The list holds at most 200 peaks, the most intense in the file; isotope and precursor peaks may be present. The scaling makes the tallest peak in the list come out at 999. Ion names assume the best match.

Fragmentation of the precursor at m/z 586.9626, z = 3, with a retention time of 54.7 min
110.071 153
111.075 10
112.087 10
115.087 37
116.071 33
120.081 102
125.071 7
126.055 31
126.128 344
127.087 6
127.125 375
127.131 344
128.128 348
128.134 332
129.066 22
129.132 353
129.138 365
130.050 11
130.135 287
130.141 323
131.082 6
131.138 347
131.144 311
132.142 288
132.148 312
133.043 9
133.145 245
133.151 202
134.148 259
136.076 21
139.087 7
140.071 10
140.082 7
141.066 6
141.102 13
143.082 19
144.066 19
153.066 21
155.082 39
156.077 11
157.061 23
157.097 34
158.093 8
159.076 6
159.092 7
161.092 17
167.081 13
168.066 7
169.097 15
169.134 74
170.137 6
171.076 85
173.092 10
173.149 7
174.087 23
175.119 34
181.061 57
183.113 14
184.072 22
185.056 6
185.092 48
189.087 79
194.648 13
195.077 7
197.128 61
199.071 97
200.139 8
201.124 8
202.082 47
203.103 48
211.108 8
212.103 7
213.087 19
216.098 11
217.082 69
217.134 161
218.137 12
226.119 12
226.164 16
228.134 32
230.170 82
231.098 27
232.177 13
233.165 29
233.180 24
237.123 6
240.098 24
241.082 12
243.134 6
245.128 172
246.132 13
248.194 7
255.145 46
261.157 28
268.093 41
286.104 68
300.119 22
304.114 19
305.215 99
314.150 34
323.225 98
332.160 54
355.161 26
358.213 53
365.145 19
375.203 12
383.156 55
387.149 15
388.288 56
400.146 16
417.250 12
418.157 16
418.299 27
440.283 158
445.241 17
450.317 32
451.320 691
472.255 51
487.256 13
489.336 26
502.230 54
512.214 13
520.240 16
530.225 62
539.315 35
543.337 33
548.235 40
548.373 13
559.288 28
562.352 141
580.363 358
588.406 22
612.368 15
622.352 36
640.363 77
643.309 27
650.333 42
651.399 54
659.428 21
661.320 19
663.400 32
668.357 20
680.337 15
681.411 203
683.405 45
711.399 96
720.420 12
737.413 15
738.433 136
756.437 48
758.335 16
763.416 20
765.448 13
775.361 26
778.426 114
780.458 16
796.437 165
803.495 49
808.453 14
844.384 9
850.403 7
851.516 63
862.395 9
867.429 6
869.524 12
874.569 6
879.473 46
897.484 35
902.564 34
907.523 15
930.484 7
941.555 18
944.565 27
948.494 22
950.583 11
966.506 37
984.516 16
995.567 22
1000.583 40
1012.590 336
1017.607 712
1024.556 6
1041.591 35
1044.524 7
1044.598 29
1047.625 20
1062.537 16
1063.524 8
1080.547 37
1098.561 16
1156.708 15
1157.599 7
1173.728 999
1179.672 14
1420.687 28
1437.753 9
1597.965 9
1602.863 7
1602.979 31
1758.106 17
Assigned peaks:
y1 +K(tmtpro)	451.32
y1^2	226.16
y2 +E	580.36
y3 +T	681.41
y4 +D	796.44
y5 +T	897.48
y6 +S	984.52
y7 +N	1098.56
b2 +ES	217.08
b3 +S	304.11
b5 +PF	548.24
b6 +I	661.32
b7 +N	775.36
b8 +S	862.40
y2-18	562.35
y3-18	663.40
y4-18	778.43
y5-18	879.47
y6-18	966.51
y7-18	1080.55
y10-18	1437.75
b2-18	199.07
b3-18	286.10
b4-18	383.16
b5-18	530.23
b6-18	643.31
b7-17	758.34
b8-18	844.38
a2	189.09
a5	520.24
int SPF-18	314.15
int SPF	332.16
int PFI	358.21
int FIN	375.20
int NSTD	418.16
int SPFI	445.24
int PFIN	472.26
int PFINS	559.29
imm F	120.08
intact tag	305.22
tag reporter	126.13
tag reporter	127.13
tag reporter	127.13
tag reporter	128.13
tag reporter	128.13
tag reporter	129.13
tag reporter	129.14
tag reporter	130.14
tag reporter	130.14
tag reporter	131.14
tag reporter	131.14
tag reporter	132.14
tag reporter	132.15
tag reporter	133.15
tag reporter	133.15
tag reporter	134.15
Rank 1: ESSPFINSTDTEK(tmtpro)
ID confidence: very strong
Modifications: a TMTpro tag on K13; Theoretical neutral mass: 1757.8644 Da; Intensity explained: 57%; Backbone bonds with an ion: 10 of 12; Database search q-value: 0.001; Protein match: Solute carrier family 12 member 5 (Slc12a5, Q63633); Taxon: Rattus norvegicus; Neutral mass: 1757.866 Da

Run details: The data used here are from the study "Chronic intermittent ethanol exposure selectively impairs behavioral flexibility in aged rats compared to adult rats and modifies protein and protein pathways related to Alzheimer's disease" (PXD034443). Derived from Rattus norvegicus. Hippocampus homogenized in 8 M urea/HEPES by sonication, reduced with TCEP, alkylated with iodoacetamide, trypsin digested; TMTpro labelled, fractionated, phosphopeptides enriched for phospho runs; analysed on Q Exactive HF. Recorded for this sample: material: hippocampus; time: young adult (8 weeks old at start); tmt mix: ethanol gavage and water gavage rats; fraction: 9. Proteolysis was carried out with trypsin. Instrument = Q Exactive HF.